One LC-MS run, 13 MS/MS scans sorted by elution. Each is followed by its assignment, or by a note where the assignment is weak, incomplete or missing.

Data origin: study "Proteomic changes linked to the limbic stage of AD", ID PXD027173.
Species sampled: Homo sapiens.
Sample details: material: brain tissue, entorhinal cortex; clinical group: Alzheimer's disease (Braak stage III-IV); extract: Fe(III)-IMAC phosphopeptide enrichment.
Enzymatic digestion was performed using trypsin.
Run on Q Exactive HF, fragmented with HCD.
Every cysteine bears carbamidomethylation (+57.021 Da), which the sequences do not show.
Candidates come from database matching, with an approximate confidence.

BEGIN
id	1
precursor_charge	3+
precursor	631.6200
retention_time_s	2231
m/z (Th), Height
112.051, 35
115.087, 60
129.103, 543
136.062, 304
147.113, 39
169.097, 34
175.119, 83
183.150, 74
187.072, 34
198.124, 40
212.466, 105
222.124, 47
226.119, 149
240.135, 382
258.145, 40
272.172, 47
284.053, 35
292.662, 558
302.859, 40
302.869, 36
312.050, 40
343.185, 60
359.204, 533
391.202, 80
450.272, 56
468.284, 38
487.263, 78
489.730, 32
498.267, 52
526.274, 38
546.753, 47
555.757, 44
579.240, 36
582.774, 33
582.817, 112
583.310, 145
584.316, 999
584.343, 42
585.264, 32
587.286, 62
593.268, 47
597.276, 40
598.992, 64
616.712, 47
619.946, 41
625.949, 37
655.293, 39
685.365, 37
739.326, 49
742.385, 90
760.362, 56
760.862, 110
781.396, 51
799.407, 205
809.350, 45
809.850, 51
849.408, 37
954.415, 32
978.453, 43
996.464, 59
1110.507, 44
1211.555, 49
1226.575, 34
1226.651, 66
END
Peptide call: EKPLSAS[Phospho]DGEGGTPQPSR [likely, 75%]; alternatively EKPLS[Phospho]ASDGEGGTPQPSR [unlikely, 20%]
The doubt is over which residue is modified.
Organism: Homo sapiens
Labelled peaks under the best match: [(169.097, "b3-H2O^2"), (175.119, "y1"), (187.072, "internal GE"), (198.124, "internal PQ-CO"), (226.119, "internal PQ"), (240.135, "b2-H2O"), (258.145, "b2"), (292.662, "y5^2"), (343.185, "y6^2"), (359.204, "y3"), (391.202, "y8-H2O^2"), (450.272, "b4-H2O"), (468.284, "b4"), (487.263, "y4"), (555.757, "b12-H3PO4^2"), (584.316, "y5"), (585.264, "y12-H3PO4^2"), (625.949, "parent-NH3^3"), (685.365, "y6"), (742.385, "y7"), (781.396, "y8-H2O"), (799.407, "y8"), (809.350, "y16-H2O^2"), (809.850, "y16-H2O^2 13C"), (996.464, "b10-H3PO4"), (1110.507, "b12-H3PO4"), (1211.555, "b13-H3PO4")]

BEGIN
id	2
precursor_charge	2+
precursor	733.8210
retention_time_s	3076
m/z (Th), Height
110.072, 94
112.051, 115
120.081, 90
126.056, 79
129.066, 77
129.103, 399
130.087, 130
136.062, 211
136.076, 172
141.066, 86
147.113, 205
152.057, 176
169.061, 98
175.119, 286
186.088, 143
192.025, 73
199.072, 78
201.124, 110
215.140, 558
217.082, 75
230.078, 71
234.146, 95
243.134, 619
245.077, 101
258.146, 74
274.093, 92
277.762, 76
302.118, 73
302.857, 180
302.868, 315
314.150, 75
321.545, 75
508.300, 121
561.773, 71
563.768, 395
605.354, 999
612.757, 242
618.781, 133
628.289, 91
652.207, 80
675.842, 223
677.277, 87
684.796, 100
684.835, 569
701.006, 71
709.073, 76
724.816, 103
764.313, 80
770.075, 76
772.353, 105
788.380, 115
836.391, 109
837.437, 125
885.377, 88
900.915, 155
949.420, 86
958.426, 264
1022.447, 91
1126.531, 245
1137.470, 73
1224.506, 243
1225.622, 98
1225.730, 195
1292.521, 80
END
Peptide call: LESDSYS[Phospho]PPHVR [confident, 99%]
Matched intensity: 54%
Bonds covered: 8 of 11
Organism: Homo sapiens
Labelled peaks: [(110.072, "immonium H"), (136.076, "immonium Y"), (175.119, "y1"), (199.072, "internal ES-H2O"), (215.140, "a2"), (217.082, "internal ES"), (243.134, "b2"), (508.300, "y4"), (563.768, "y10-H3PO4^2"), (605.354, "y5"), (612.757, "y10^2"), (628.289, "y11-H3PO4^2"), (677.277, "y11^2"), (684.835, "parent-H3PO4^2"), (724.816, "parent-H2O^2"), (764.313, "b7-H3PO4"), (772.353, "y6"), (837.437, "y7-H3PO4"), (958.426, "b9-H3PO4"), (1022.447, "y8"), (1126.531, "y10-H3PO4"), (1137.470, "y9"), (1224.506, "y10"), (1292.521, "b11")]

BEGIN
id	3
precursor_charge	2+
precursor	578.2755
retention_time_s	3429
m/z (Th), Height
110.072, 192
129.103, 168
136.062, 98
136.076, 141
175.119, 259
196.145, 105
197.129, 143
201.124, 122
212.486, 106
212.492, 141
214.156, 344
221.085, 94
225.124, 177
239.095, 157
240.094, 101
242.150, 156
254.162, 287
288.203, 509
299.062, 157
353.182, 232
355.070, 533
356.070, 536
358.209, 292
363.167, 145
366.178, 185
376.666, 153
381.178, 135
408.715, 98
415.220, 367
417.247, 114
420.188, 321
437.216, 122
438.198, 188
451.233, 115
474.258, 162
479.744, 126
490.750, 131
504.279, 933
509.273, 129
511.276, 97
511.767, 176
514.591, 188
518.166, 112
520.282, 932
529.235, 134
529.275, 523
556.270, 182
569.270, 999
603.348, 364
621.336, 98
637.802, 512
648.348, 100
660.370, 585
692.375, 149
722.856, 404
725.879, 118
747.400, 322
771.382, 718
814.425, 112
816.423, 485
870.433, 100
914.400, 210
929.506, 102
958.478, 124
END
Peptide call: QLS[Phospho]SGVSEIR [probable, 95%]
Matched intensity: 35%
Bonds covered: 8 of 9
Organism: Homo sapiens
Labelled peaks: [(175.119, "y1"), (214.156, "a2"), (225.124, "b2-NH3"), (242.150, "b2"), (288.203, "y2"), (408.715, "y8-H3PO4^2"), (417.247, "y3"), (504.279, "y4"), (569.270, "parent-H2O^2"), (603.348, "y5"), (660.370, "y6"), (747.400, "y7"), (816.423, "y8-H3PO4"), (914.400, "y8"), (929.506, "y9-H3PO4")]

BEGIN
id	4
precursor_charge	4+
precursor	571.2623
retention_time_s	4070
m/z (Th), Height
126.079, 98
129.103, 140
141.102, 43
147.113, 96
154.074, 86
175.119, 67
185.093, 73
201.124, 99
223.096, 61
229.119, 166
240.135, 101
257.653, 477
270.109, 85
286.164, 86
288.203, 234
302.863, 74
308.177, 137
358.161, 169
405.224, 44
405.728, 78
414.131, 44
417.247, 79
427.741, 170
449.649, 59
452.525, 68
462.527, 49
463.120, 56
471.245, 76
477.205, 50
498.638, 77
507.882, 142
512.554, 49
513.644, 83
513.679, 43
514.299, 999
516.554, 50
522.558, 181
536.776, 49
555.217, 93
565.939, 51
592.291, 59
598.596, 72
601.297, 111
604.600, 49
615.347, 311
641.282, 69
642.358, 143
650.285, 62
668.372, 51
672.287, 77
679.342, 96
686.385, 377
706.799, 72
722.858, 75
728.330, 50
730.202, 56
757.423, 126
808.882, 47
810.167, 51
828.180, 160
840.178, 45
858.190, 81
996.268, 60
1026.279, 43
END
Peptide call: VEELPGDSGVEFTHDES[Phospho]VKK [possible, 45%]; alternatively VEELPGDSGVEFT[Phospho]HDESVKK [possible, 45%]
The doubt is over which residue is modified.
Organism: Homo sapiens
Labelled peaks under the best match: [(129.103, "y1-H2O"), (147.113, "y1"), (201.124, "a2"), (229.119, "b2"), (358.161, "b3"), (471.245, "b4"), (536.776, "y9-H3PO4^2"), (601.297, "y10-H3PO4^2"), (604.600, "y16^3"), (641.282, "y10-H2O^2"), (650.285, "y10^2"), (679.342, "y12-H3PO4^2"), (722.858, "y13-H3PO4^2"), (728.330, "y12^2"), (808.882, "y15-H3PO4^2")]

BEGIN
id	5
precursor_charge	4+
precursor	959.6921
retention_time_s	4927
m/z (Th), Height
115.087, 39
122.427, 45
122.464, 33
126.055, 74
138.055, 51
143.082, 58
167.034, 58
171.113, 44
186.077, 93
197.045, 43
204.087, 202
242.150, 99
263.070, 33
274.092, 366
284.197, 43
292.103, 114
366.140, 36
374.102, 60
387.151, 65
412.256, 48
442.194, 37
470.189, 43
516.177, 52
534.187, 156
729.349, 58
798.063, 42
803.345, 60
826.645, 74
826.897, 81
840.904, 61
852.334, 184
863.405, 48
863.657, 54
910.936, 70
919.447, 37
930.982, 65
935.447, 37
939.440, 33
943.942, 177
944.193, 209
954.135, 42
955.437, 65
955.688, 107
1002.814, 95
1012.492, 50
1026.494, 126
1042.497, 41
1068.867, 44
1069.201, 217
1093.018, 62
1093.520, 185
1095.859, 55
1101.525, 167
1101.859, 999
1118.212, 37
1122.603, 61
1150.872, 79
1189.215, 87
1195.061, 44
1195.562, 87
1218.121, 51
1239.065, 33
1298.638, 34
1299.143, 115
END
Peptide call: AAEDM[Oxidation]PEAEQDLERPPTPAGGRPDS[Phospho]PGLQAPAGQQR [possible, 45%]; alternatively AAEDM[Oxidation]PEAEQDLERPPT[Phospho]PAGGRPDSPGLQAPAGQQR [unlikely, 15%]
The doubt is over which residue is modified.
Labelled peaks under the best match: [(115.087, "a2"), (143.082, "b2"), (387.151, "b4"), (470.189, "b5-CH4SO"), (516.177, "b5-H2O"), (534.187, "b5"), (955.437, "parent-NH3^4"), (955.688, "parent-NH3^4 13C"), (1101.525, "y31^3"), (1122.603, "y11")]

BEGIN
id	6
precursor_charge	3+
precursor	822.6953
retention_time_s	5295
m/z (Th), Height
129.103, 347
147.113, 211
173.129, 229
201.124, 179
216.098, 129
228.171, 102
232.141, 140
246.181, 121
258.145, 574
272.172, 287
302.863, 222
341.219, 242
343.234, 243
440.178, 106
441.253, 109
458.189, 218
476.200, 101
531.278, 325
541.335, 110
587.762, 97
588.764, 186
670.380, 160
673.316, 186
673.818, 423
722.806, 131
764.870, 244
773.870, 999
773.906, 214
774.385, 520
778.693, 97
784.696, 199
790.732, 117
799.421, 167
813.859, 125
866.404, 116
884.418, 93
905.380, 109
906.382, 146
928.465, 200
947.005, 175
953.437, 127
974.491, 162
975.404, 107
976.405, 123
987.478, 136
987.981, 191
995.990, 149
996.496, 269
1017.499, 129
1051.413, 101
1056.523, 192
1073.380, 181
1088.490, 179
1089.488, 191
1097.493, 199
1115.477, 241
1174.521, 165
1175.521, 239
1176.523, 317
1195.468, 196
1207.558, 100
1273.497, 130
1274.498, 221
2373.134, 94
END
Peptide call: KVAELEEEQSQGSS[Phospho]SYSDWVK [possible, 55%]; alternatively KVAELEEEQSQGSSSYS[Phospho]DWVK [unlikely, 30%]; alternatively KVAELEEEQSQGSSS[Phospho]YSDWVK [unlikely, 10%]
The doubt is over which residue is modified.
Organism: Homo sapiens
Labelled peaks under the best match: [(129.103, "y1-H2O"), (147.113, "y1"), (228.171, "b2"), (246.181, "y2"), (541.335, "b5"), (670.380, "b6"), (799.421, "b7"), (866.404, "y7-H2O"), (884.418, "y7"), (928.465, "b8"), (953.437, "y8-H3PO4"), (1051.413, "y8"), (1056.523, "b9"), (1097.493, "y10-H3PO4"), (1195.468, "y10")]

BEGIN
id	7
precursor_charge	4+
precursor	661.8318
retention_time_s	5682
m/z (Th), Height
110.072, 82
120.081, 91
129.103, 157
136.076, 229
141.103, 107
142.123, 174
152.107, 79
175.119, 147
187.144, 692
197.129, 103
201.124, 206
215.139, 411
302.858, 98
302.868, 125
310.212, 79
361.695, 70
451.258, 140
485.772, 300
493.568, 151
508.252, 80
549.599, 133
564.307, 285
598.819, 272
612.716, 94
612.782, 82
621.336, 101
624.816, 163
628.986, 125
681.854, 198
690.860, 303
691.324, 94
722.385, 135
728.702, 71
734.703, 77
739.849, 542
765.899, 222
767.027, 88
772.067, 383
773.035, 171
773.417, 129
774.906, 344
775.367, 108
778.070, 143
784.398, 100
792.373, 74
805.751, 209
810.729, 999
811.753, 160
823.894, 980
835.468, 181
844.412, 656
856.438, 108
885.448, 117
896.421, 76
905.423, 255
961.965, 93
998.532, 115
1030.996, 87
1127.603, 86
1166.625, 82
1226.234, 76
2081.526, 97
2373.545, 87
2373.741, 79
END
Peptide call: LTIQEHLYPAPSS[Phospho]PEKEQLLDR [confident, 98%]
Matched intensity: 67%
Bonds covered: 13 of 21
Organism: Homo sapiens
Labelled peaks: [(110.072, "immonium H"), (136.076, "immonium Y"), (175.119, "y1"), (187.144, "a2"), (197.129, "b2-H2O"), (215.139, "b2"), (310.212, "b3-H2O"), (361.695, "b6^2"), (451.258, "y7^2"), (493.568, "y12^3"), (508.252, "internal IQEH"), (549.599, "y14^3"), (564.307, "y9^2"), (598.819, "y10-H3PO4^2"), (690.860, "y12-H3PO4^2"), (691.324, "y11^2"), (722.385, "b6"), (739.849, "y12^2"), (773.035, "y19^3"), (773.417, "y6"), (774.906, "y14-H3PO4^2"), (775.367, "y13^2"), (810.729, "y20^3"), (823.894, "y14^2"), (835.468, "b7"), (844.412, "y21^3"), (856.438, "y15-H3PO4^2"), (896.421, "y15-H2O^2"), (905.423, "y15^2"), (961.965, "y16^2"), (998.532, "b8"), (1127.603, "y9"), (1166.625, "b10")]

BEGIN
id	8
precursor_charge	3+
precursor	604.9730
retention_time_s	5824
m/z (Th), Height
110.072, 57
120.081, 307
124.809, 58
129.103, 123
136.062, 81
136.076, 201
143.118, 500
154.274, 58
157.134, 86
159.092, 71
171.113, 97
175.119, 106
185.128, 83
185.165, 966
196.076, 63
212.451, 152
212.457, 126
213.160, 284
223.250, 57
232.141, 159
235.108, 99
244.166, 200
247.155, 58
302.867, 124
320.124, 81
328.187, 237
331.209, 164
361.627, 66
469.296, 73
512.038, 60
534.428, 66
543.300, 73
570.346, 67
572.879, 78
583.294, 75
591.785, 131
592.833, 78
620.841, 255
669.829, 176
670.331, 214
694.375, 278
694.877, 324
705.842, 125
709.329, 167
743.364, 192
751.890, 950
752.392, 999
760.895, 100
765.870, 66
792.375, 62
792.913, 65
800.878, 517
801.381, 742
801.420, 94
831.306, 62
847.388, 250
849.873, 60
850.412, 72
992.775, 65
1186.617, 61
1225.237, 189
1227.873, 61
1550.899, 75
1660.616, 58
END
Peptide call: LVDFGVSAQLDRT[Phospho]VGR [possible, 60%]; alternatively LVDFGVS[Phospho]AQLDRTVGR [possible, 40%]
The doubt is over which residue is modified.
Labelled peaks under the best match: [(120.081, "immonium F"), (175.119, "y1"), (185.165, "a2"), (213.160, "b2"), (232.141, "y2"), (320.124, "internal DFG"), (328.187, "b3"), (331.209, "y3"), (570.346, "y5-H3PO4"), (591.785, "y10^2"), (620.841, "y12-H3PO4^2"), (669.829, "y12^2"), (670.331, "y12^2 13C"), (694.375, "y13-H3PO4^2"), (694.877, "y13-H3PO4^2 13C"), (743.364, "y13^2"), (751.890, "y14-H3PO4^2"), (752.392, "y14-H3PO4^2 13C"), (800.878, "y14^2"), (801.381, "y14^2 13C"), (801.420, "y15-H3PO4^2"), (850.412, "y15^2")]

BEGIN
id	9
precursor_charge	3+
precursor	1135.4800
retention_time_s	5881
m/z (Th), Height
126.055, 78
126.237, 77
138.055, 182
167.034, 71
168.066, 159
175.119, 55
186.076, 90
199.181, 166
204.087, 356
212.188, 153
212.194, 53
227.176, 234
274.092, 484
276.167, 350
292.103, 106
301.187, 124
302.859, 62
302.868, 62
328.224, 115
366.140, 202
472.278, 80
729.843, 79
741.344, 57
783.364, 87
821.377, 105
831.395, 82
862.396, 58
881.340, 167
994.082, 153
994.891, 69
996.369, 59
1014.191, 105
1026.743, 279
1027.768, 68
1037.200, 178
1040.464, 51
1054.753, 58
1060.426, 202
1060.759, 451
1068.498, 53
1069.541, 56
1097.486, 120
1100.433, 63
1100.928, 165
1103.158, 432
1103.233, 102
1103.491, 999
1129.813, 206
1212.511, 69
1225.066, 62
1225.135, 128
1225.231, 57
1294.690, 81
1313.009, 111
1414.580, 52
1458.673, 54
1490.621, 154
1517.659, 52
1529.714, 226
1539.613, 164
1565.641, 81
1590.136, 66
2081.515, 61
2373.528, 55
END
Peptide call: LLTPDEIKQS[Phospho]PDEFCHSDFEDASQGSDTR [likely, 75%]; alternatively LLT[Phospho]PDEIKQSPDEFCHSDFEDASQGSDTR [unlikely, 15%]
The doubt is over which residue is modified.
Organism: Homo sapiens
Labelled peaks under the best match: [(175.119, "y1"), (199.181, "a2"), (227.176, "b2"), (276.167, "y2"), (328.224, "b3"), (821.377, "y8"), (1100.433, "y19^2"), (1129.813, "parent-NH3^3"), (1212.511, "y11"), (1414.580, "y13")]

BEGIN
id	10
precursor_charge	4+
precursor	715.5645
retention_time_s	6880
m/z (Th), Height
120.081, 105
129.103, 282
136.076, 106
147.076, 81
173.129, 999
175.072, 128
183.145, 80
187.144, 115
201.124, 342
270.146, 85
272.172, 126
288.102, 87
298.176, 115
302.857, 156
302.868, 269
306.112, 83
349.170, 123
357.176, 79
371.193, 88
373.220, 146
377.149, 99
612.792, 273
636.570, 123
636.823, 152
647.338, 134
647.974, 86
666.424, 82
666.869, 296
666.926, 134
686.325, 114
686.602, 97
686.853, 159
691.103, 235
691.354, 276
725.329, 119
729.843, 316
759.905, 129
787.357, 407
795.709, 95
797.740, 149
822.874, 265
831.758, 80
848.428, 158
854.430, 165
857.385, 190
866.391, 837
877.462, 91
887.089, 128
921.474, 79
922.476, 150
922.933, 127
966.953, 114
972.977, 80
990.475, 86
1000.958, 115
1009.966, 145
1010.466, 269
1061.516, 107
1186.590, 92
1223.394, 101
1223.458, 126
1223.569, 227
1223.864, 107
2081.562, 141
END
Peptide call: SSMASS[Phospho]PISSISADSFYADIDHHTPR [likely, 70%]; alternatively SSMAS[Phospho]SPISSISADSFYADIDHHTPR [unlikely, 10%]; alternatively SSMASSPIS[Phospho]SISADSFYADIDHHTPR [unlikely, 10%]
The doubt is over which residue is modified.
Organism: Homo sapiens
Labelled peaks under the best match: [(120.081, "immonium F"), (136.076, "immonium Y"), (147.076, "a2"), (175.072, "b2"), (272.172, "y2"), (288.102, "b3-H2O"), (298.176, "internal PIS"), (306.112, "b3"), (373.220, "y3"), (377.149, "b4"), (612.792, "y10^2"), (647.338, "y5"), (686.325, "y11^2"), (729.843, "y12^2"), (787.357, "y13^2"), (822.874, "y14^2"), (857.385, "y15-H2O^2"), (866.391, "y15^2"), (922.933, "y16^2"), (990.475, "y8"), (1000.958, "y18-H2O^2"), (1009.966, "y18^2"), (1010.466, "y18^2 13C"), (1061.516, "y9")]

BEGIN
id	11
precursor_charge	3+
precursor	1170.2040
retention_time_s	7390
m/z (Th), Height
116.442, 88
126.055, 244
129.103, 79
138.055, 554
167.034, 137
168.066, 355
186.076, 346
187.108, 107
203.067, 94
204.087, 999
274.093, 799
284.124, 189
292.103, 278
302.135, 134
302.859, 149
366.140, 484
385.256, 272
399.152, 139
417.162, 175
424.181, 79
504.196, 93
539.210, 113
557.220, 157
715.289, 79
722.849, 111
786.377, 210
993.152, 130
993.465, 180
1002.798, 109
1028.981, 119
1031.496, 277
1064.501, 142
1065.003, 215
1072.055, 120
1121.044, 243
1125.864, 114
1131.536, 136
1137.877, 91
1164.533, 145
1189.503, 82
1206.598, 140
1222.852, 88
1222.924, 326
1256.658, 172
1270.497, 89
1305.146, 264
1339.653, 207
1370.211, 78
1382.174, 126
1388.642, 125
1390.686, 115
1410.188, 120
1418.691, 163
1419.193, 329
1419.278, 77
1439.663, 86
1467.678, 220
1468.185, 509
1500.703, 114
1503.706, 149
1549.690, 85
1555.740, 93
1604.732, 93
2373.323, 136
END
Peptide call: DSVDSAGTS[Phospho]PTAVLAAGEEVGAGGGPGGGRPGAGT[Phospho]PLR [probable, 85%]
Matched intensity: 36%
Bonds covered: 13 of 37
Organism: Homo sapiens
Labelled peaks: [(203.067, "b2"), (284.124, "b3-H2O"), (302.135, "b3"), (385.256, "y3"), (399.152, "b4-H2O"), (417.162, "b4"), (504.196, "b5"), (557.220, "b6-H2O"), (715.289, "b8-H2O"), (786.377, "y18^2"), (993.465, "y22^2"), (1028.981, "y23^2"), (1064.501, "y24^2"), (1065.003, "y24^2 13C"), (1072.055, "y25-H3PO4^2"), (1121.044, "y25^2"), (1164.533, "parent-NH3^3"), (1305.146, "y29^2"), (1339.653, "y30-H3PO4^2"), (1388.642, "y30^2"), (1418.691, "y32-H3PO4^2"), (1419.193, "y32-H3PO4^2 13C"), (1467.678, "y32^2"), (1468.185, "y32^2 13C")]

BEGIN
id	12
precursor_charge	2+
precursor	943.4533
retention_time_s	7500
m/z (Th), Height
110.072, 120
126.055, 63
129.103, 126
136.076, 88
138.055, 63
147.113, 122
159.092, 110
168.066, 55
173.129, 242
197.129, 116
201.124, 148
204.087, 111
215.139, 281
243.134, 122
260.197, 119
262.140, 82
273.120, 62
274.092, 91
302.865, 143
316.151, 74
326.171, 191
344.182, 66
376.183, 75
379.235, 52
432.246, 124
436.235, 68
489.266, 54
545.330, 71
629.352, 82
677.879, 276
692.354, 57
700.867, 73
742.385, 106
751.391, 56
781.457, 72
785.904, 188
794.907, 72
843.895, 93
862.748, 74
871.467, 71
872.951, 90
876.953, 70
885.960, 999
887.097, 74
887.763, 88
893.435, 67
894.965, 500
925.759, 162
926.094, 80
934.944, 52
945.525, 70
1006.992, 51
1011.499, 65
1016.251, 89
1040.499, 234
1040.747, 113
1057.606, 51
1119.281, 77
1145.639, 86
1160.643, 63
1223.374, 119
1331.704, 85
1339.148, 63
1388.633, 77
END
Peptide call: SLSTSGES[Phospho]LYHVLGLDK [possible, 40%]; alternatively SLS[Phospho]TSGESLYHVLGLDK [unlikely, 15%]; alternatively SLSTS[Phospho]GESLYHVLGLDK [unlikely, 15%]; alternatively SLST[Phospho]SGESLYHVLGLDK [unlikely, 10%]
The doubt is over which residue is modified.
Organism: Homo sapiens
Labelled peaks under the best match: [(110.072, "immonium H"), (129.103, "y1-H2O"), (136.076, "immonium Y"), (147.113, "y1"), (173.129, "a2"), (201.124, "b2"), (262.140, "y2"), (432.246, "y4"), (545.330, "y5"), (781.457, "y7"), (934.944, "parent-NH3^2"), (1057.606, "y9")]

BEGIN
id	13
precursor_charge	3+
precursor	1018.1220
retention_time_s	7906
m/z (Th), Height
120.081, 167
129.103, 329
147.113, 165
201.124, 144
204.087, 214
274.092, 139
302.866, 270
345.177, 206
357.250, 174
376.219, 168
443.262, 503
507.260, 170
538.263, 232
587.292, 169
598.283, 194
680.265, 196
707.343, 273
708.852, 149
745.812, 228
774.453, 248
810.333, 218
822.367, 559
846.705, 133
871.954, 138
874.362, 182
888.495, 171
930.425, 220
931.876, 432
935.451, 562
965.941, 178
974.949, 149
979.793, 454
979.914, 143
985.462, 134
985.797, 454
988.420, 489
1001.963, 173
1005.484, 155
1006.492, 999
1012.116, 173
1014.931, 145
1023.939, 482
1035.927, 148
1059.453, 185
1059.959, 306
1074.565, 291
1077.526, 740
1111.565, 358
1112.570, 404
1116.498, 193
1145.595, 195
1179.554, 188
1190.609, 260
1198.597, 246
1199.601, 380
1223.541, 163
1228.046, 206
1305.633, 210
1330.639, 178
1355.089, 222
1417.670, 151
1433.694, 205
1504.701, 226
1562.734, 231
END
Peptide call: KSEPSS[Phospho]PDHGSSTIEQDLAALDAEMTQK [possible, 55%]; alternatively KSEPS[Phospho]SPDHGSSTIEQDLAALDAEMTQK [unlikely, 25%]; alternatively KSEPSSPDHGS[Phospho]STIEQDLAALDAEMTQK [unlikely, 5%]; alternatively KSEPSSPDHGSS[Phospho]TIEQDLAALDAEMTQK [unlikely, 5%]
The doubt is over which residue is modified.
Organism: Homo sapiens
Labelled peaks under the best match: [(129.103, "y1-H2O"), (147.113, "y1"), (345.177, "b3"), (376.219, "y3"), (507.260, "y4"), (587.292, "y11-NH3^2"), (598.283, "b6-H3PO4"), (680.265, "b13-H2O^2"), (707.343, "y6"), (745.812, "b14^2"), (810.333, "b15^2"), (822.367, "y7"), (874.362, "b16^2"), (931.876, "b17^2"), (935.451, "y8"), (974.949, "b19-H3PO4^2"), (979.914, "b18-NH3^2"), (985.462, "parent-H3PO4^3"), (985.797, "parent-H3PO4^3 13C"), (988.420, "b18^2"), (1006.492, "y9"), (1012.116, "parent-H2O^3"), (1014.931, "b19-H2O^2"), (1023.939, "b19^2"), (1059.453, "b20^2"), (1059.959, "b20^2 13C"), (1077.526, "y10"), (1190.609, "y11"), (1305.633, "y12"), (1433.694, "y13"), (1562.734, "y14")]